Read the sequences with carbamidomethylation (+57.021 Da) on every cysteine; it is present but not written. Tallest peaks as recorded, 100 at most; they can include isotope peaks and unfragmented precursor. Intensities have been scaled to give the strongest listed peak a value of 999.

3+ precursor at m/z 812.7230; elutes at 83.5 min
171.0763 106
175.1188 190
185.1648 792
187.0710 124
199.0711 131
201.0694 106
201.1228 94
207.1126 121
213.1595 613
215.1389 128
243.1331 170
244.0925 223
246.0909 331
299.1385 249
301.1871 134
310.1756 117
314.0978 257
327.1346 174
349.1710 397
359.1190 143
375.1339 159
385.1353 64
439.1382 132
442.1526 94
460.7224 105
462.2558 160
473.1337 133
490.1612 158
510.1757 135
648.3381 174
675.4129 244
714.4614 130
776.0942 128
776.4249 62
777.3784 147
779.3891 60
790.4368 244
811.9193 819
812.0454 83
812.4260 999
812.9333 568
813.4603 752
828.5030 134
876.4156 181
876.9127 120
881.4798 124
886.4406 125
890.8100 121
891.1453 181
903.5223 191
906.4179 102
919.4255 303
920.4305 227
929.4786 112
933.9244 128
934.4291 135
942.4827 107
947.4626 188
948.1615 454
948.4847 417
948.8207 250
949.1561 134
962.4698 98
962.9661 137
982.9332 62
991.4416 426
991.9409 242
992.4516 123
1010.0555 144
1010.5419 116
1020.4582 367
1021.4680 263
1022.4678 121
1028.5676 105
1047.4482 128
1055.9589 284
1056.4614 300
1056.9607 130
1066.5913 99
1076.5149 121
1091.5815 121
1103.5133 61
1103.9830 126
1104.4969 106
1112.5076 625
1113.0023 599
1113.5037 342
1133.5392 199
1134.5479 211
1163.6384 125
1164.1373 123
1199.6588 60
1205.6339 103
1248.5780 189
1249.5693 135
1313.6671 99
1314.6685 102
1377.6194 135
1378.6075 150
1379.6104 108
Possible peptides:
1) IVLEDDNSSEENGMLDTSLAKR	0.99
Modifications: none
Chemical formula: C99H166N28O41S
Monoisotopic mass: 2435.1486 Da
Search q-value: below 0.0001
From protein: Phosphoribosylformylglycinamidine synthase (NEMVEDRAFT_v1g79992, A7RFF5)
Peak annotations: 175.1188: y1, 185.1648: a2, 213.1595: b2, 675.4129: y6, 790.4368: y7, 876.4156: y16++, 876.9127: y16++ M+1, 903.5223: y8, 933.9244: y17++, 934.4291: y17++ M+1, 982.9332: y18-NH3++, 991.4416: y18++, 991.9409: y18++ M+1, 1047.4482: y19-NH3++, 1055.9589: y19++, 1056.4614: y19++ M+1, 1056.9607: y19++ M+2, 1091.5815: y10, 1103.9830: y20-NH3++, 1112.5076: y20++, 1113.0023: y20++ M+1, 1113.5037: y20++ M+2, 1205.6339: y11
Likely interfering peptide: MNEDINEEWISDK [z=2] - 246.0909: b2, 349.1710: y3, 375.1339: b3, 462.2558: y4, 490.1612: b4, 648.3381: y5, 777.3784: y6, 906.4179: y7, 1020.4582: y8, 1133.5392: y9, 1248.5780: y10, 1377.6194: y11

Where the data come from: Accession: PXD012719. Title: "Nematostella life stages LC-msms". Sample from Nematostella vectensis. The protein sample was treated with trypsin for digestion. Setup: Q Exactive, HCD.